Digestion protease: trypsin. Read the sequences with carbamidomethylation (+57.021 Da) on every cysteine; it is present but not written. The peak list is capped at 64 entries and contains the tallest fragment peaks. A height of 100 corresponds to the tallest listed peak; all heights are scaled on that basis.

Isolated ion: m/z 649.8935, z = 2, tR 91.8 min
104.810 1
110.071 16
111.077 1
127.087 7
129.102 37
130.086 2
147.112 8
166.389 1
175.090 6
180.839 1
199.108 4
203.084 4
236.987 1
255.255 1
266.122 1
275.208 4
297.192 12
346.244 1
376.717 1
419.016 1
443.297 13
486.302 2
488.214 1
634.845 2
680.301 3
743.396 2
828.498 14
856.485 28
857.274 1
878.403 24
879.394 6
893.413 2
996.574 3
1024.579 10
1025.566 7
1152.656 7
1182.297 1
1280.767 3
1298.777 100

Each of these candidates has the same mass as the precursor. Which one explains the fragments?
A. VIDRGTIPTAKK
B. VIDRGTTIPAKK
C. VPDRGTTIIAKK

B, i.e. VIDRGTTIPAKK.

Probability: 99%
Ion assignments: 1298.777: precursor; 129.102: y1-H2O; 856.485: b8; 443.297: y4; 297.192: internal PAK; 1024.579: b10; 147.112: y1; 1152.656: b11; 275.208: y2; 996.574: a10; 486.302: y9^2+; 130.086: y1-NH3; 743.396: b7; 346.244: y3